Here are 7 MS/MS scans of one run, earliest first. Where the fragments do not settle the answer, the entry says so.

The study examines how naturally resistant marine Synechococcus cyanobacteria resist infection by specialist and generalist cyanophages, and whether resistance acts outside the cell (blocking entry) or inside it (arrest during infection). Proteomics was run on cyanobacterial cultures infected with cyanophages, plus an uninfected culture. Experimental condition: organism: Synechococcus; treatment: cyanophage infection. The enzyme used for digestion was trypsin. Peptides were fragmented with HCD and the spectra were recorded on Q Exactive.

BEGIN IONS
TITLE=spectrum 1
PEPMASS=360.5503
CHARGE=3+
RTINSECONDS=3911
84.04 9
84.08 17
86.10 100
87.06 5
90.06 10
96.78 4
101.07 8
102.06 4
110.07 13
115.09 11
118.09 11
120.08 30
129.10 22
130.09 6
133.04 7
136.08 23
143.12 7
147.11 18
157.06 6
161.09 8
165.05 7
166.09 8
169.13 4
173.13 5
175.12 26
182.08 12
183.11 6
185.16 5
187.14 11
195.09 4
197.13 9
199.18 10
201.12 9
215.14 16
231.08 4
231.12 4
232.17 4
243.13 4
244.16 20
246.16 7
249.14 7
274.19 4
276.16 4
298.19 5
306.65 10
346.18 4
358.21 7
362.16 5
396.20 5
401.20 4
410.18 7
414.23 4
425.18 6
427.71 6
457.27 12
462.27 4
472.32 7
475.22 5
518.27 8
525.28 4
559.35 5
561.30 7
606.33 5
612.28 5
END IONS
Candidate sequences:
- KHFPLVNPK [moderate]
Assigned peaks:
84.08  imm K-NH3
86.10  imm L/I
87.06  imm N
110.07  imm H
120.08  imm F
129.10  y1-H2O
130.09  y1-NH3
147.11  y1
244.16  y2
249.14  b2-NH3
358.21  y3
396.20  b3-NH3
457.27  y4

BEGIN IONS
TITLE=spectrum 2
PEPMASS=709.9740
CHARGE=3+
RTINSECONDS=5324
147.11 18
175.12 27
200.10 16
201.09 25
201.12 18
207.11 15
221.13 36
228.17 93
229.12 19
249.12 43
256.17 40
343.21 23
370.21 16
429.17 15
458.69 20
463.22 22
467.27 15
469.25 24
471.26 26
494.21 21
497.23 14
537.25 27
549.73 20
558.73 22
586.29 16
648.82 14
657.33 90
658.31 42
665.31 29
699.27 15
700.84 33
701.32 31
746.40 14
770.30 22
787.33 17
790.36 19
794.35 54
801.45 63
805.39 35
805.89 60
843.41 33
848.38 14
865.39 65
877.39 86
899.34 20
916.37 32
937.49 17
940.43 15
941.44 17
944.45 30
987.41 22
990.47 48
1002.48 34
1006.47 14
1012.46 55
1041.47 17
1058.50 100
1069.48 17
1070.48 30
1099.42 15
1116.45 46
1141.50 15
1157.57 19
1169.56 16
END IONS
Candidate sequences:
- QDRD[Carbamidomethyl]SGAEAEFAEQSSESK [very weak]
- QD[Carbamidomethyl]RDSGAEAEFAEQSSESK [very weak]
- [Carbamidomethyl]-QDRDSGAEAEFAEQSSESK [very weak]
Assigned peaks (top candidate):
147.11  y1
458.69  b8²⁺
494.21  b9²⁺
537.25  y5
549.73  b10-H2O²⁺
558.73  b10²⁺
665.31  y6
699.27  b6-NH3
770.30  b7-NH3
787.33  b7
794.35  y7
865.39  y8
899.34  b8-NH3
916.37  b8
987.41  b9
1012.46  y9
1099.42  b10-NH3
1116.45  b10
1141.50  y10

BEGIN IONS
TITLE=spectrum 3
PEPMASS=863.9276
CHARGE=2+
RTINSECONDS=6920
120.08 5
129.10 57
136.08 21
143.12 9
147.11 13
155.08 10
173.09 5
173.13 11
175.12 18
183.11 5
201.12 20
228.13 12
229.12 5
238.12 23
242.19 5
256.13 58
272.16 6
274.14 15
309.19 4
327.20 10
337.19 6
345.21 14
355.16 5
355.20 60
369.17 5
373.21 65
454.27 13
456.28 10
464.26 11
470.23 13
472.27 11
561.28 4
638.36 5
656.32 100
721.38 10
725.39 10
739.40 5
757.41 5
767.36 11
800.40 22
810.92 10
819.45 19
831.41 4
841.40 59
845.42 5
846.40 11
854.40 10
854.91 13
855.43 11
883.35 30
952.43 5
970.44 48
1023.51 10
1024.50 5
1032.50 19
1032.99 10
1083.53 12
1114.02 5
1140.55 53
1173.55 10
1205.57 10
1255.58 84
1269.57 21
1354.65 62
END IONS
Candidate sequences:
- ATTVVDGLEGQPAS[Formyl]PEK [moderate]
Assigned peaks:
129.10  y1-H2O
147.11  y1
155.08  b2-H2O
173.09  b2
173.13  int TV-CO
183.11  int TV-H2O
201.12  int TV
256.13  b3-H2O
274.14  b3
345.21  a4
355.20  b4-H2O
373.21  b4
454.27  b5-H2O
470.23  y4-H2O
472.27  b5
656.32  y6
739.40  b8-H2O
757.41  b8
767.36  y7-NH3
841.40  y8
854.91  precursor-H2O²⁺
952.43  y9-H2O
970.44  y9
1083.53  y10
1140.55  y11
1255.58  y12
1354.65  b14

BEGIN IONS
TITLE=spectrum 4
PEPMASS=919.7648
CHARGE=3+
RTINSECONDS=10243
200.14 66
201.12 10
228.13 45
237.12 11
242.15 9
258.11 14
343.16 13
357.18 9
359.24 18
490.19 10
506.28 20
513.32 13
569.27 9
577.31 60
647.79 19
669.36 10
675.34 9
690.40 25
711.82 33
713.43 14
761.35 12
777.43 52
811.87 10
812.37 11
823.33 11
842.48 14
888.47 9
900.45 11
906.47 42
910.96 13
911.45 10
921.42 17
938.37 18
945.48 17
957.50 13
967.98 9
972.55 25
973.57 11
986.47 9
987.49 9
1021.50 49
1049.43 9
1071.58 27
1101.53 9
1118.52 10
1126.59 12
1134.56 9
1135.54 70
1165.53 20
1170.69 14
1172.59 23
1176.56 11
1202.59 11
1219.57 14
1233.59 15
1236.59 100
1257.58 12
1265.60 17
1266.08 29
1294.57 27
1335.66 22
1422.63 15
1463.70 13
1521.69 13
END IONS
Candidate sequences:
- NLDMSM[Dioxidation]VDKVEQVTNDESIAM[Oxidation]ALR [weak]
- NLDM[Dioxidation]SMVDKVEQVTNDESIAM[Oxidation]ALR [very weak]
Assigned peaks (top candidate):
200.14  a2
201.12  int VT
228.13  b2
258.11  int EQ
343.16  b3
357.18  int VEQ
359.24  y3
506.28  y4
513.32  y5-CH4SO
577.31  y5
647.79  b11²⁺
690.40  y6
711.82  b12²⁺
713.43  y7-CH4SO
761.35  b13²⁺
777.43  y7
811.87  b14²⁺
812.37  b14²⁺ 13C
823.33  b7
842.48  y8-CH4SO
888.47  y8-H2O
906.47  y8
938.37  b8
957.50  y9-CH4SO
967.98  y17²⁺
1021.50  y9
1049.43  b9-NH3
1118.52  y10-NH3
1135.54  y10
1165.53  b10
1172.59  y11-CH4SO
1219.57  y11-NH3
1236.59  y11
1294.57  b11
1335.66  y12
1422.63  b12
1463.70  y13
1521.69  b13

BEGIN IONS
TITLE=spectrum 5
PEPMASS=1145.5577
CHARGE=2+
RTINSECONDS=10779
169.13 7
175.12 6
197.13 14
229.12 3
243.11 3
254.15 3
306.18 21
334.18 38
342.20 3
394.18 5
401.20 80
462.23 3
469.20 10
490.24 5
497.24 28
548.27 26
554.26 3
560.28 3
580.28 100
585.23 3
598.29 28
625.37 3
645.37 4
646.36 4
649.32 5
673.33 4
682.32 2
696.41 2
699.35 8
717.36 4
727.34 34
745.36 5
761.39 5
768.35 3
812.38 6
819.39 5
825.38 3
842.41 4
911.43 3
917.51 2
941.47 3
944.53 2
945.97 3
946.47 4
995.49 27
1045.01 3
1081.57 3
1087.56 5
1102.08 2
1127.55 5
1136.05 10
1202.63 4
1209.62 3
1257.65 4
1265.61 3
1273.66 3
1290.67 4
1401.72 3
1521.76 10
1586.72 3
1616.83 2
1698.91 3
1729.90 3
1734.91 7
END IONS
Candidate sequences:
- EAVPAGQDPDLDHALDALAQSR isolated at M+1 [weak]
Assigned peaks:
175.12  y1
645.37  y6
761.39  y14²⁺
768.35  b8
911.43  y17²⁺
944.53  y9
995.49  y19²⁺
1045.01  y20²⁺
1081.57  y10
1136.05  precursor-H2O²⁺
1521.76  y14

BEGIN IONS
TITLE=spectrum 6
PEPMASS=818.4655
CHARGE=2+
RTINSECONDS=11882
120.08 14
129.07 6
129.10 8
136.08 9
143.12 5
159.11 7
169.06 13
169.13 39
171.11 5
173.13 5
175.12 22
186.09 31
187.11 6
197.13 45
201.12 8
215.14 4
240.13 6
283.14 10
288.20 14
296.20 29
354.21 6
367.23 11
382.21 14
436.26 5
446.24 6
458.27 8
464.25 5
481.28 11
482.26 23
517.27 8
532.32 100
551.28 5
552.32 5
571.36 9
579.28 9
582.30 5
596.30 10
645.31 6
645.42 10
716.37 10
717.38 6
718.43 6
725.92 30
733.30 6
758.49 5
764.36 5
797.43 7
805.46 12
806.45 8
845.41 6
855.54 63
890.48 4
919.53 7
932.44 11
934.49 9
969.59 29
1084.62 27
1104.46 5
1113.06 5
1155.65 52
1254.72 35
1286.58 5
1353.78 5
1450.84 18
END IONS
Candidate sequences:
- GQPVVADNPIIPFIR [very strong]
Formula: C76H122N20O20; Theoretical neutral mass: 1634.9144 Da; Precursor mass error: +1.2 ppm; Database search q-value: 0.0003
Assigned peaks:
120.08  imm F
143.12  int VA-CO
169.06  b2-NH3
169.13  int PV-CO
171.11  int VA
175.12  y1
186.09  b2
197.13  int PV
283.14  b3
288.20  y2
296.20  int PVV
354.21  a4
367.23  int PVVA
382.21  b4
464.25  b5-NH3
481.28  b5
482.26  int PVVAD
532.32  y4
552.32  b6
596.30  int PVVADN
725.92  y13²⁺
758.49  y6
764.36  b8-NH3
855.54  y7
969.59  y8
1084.62  y9
1155.65  y10
1254.72  y11
1353.78  y12
1450.84  y13

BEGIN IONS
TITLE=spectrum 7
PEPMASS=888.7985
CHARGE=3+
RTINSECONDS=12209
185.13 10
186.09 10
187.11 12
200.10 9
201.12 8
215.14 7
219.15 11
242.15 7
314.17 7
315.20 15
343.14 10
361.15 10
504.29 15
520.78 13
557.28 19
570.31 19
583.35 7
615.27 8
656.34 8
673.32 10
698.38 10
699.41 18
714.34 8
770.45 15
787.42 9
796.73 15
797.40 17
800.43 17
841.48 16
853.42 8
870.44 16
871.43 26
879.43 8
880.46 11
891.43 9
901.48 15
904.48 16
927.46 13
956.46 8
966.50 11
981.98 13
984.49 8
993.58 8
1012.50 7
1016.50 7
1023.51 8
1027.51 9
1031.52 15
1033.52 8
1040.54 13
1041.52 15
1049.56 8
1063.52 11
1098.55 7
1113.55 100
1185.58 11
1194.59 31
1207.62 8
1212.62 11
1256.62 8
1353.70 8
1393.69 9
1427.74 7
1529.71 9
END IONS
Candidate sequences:
- C[Carbamidomethyl]TVPVVN[Deamidated]GVLVVDVVPDTPAESAGIR [strong]
Formula: C116H194N30O39S; Theoretical neutral mass: 2663.3840 Da; Precursor mass error: -3.9 ppm; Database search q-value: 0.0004
Assigned peaks:
242.15  int AGI
314.17  int VVN[Deamidated]
343.14  b3-H2O
361.15  b3
557.28  b5
656.34  b6
800.43  y8
901.48  y9
927.46  b9
1016.50  y10
1023.51  b10-NH3
1040.54  b10
1113.55  y11
1212.62  y12
1353.70  b13